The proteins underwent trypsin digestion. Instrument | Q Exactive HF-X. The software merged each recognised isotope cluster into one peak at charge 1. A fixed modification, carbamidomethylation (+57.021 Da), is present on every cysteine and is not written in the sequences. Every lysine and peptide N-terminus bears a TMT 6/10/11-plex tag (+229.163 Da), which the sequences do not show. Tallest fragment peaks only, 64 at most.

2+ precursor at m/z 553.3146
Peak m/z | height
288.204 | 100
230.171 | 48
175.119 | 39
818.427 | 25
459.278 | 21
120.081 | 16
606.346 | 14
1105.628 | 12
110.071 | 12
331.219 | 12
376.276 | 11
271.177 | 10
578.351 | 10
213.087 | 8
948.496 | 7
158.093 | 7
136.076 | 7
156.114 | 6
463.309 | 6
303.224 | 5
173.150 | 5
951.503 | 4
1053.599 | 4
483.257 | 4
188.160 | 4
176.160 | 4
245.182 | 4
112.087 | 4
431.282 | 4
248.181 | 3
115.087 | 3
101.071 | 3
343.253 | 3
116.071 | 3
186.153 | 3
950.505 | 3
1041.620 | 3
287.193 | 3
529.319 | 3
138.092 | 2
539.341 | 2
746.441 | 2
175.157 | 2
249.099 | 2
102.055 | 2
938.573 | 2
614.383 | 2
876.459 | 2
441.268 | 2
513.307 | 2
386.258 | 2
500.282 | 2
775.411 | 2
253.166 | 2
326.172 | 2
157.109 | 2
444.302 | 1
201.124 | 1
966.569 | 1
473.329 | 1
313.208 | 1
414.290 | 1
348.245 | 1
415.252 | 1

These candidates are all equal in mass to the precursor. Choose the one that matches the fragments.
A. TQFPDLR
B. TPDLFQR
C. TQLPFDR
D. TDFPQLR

(A)
b and y ions with a match: 8 for A, 3 for B, 4 for C and 6 for D.

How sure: good
Fragment matches: 101.071 imm Q, 112.087 imm R-NH3, 120.081 imm F, 157.109 y1-H2O, 158.093 y1-NH3, 175.119 y1, 213.087 int PD, 230.171 tag ion, 271.177 y2-NH3, 288.204 y2, 303.224 a1, 326.172 int PDL, 331.219 b1, 431.282 a2, 441.268 b2-H2O, 459.278 b2, 483.257 y4-NH3, 500.282 y4, 578.351 a3, 606.346 b3, 775.411 y6, 818.427 b5, 1105.628 parent